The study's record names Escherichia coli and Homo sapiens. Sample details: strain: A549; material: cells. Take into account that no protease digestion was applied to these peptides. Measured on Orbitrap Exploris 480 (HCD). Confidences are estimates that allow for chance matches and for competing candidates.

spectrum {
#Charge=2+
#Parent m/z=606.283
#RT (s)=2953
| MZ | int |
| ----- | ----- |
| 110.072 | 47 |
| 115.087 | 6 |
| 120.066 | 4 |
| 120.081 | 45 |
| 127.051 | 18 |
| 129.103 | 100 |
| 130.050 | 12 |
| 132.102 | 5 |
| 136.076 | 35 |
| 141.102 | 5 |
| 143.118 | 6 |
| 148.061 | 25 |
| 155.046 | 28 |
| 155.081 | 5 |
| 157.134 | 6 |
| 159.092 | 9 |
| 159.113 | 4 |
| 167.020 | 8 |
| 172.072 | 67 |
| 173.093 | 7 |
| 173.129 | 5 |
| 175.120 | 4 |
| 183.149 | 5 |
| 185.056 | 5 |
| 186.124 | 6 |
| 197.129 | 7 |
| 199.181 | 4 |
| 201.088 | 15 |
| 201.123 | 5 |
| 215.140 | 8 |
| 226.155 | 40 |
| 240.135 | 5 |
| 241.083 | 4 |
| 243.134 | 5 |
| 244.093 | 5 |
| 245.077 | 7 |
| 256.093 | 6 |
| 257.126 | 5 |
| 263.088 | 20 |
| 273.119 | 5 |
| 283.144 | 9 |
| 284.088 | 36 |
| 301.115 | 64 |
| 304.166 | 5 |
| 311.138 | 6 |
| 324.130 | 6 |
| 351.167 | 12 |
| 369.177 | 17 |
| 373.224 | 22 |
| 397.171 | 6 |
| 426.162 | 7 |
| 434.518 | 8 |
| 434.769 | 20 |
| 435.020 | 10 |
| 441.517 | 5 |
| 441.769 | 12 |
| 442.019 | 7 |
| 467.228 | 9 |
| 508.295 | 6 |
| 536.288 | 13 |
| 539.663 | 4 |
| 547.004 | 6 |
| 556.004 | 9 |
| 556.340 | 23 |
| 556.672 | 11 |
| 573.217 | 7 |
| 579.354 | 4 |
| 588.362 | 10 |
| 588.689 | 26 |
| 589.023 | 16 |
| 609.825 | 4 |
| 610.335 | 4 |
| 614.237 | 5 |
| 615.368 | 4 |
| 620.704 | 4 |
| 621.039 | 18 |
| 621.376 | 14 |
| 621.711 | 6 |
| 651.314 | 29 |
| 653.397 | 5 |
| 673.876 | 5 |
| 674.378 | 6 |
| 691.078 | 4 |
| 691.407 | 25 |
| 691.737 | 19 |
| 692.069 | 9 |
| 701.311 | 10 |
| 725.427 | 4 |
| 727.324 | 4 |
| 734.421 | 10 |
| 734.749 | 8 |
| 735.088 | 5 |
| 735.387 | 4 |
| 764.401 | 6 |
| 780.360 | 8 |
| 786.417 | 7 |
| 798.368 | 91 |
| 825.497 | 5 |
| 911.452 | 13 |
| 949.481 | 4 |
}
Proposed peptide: GNELPKFYDE (very high)
Molecular formula: C55H78N12O19; Bond coverage: 8 of 9; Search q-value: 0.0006; Precursor neutral mass: 1210.551 Da
Peak identities:
y6: 798.368
b2: 172.072
b3: 301.115
F immonium: 120.081
b3-NH3: 284.088
Y immonium: 136.076
PKFYD internal: 651.314
b2-NH3: 155.046
y1: 148.061
PKF internal: 373.224
y2: 263.088
PKFY internal: 536.288
y7: 911.452
y1-H2O: 130.050
y5: 701.311
y6-H2O: 780.360
y2-H2O: 245.077
y4: 573.217
b7: 786.417
b4-NH3: 397.171
a3: 273.119
b8: 949.481